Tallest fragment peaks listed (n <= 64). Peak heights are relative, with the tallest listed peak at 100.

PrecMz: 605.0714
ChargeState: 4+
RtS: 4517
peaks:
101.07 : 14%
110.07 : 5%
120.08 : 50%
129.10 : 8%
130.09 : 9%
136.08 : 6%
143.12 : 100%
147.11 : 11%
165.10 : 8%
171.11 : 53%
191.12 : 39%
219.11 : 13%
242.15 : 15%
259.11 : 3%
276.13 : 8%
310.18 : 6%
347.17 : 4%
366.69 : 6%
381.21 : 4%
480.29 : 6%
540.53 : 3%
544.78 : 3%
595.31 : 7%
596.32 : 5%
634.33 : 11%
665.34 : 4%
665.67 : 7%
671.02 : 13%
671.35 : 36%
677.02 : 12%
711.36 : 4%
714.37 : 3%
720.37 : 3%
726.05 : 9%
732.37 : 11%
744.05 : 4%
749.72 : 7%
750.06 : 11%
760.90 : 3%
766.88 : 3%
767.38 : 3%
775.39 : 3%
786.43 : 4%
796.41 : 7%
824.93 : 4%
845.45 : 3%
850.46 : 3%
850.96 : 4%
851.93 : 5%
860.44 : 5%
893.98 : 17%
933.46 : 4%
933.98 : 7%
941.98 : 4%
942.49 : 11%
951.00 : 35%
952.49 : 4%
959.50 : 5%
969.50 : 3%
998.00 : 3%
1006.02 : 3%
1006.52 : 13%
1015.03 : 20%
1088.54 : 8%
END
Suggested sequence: AVAFQNSQTRIIENLHDVAYK
Chance of being right: 0.99
Monoisotopic mass: 2416.2499 Da
Share of listed intensity explained: 80%
Bond coverage: 16 of 20
From protein: Cytochrome b-c1 complex subunit 2, mitochondrial (Uqcrc2, Q9DB77)
Protein positions: 163-183
Species: Mus musculus
Stretches of unproven order: A1-V2, T9-I12
Matched peaks: 101.07 Q immonium | 110.07 H immonium | 120.08 F immonium | 129.10 y1-H2O | 130.09 y1-NH3 | 136.08 Y immonium | 143.12 a2 | 147.11 y1 | 171.11 b2 | 191.12 int AF-CO | 219.11 int AF | 242.15 b3 | 276.13 int FQ | 310.18 y2 | 347.17 int AFQ | 366.69 y6++ | 381.21 y3 | 480.29 y4 | 544.78 y18++++ | 595.31 y5 | 596.32 y15+++ | 634.33 y16+++ | 677.02 y17+++ | 726.05 y18+++ | 732.37 y6 | 749.72 y19+++ | 750.06 y19+++ 13C | 786.43 y13++ | 845.45 y7 | 850.46 y14++ | 893.98 y15++ | 941.98 y16-H2O++ | 942.49 y16-NH3++ | 951.00 y16++ | 959.50 y8 | 969.50 b17++ | 1006.02 y17-H2O++ | 1006.52 y17-NH3++ | 1015.03 y17++ | 1088.54 y9

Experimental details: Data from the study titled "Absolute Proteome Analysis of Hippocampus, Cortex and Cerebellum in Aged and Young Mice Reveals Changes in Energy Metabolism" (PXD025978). Origin (species): Mus musculus. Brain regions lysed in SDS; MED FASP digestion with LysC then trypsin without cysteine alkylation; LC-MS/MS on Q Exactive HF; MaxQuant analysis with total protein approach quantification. Sample details: strain: C57BL/10J; extract: SDS lysate, MED FASP LysC and trypsin digest. Cleaved with trypsin. Data were collected with HCD fragmentation on Q Exactive HF.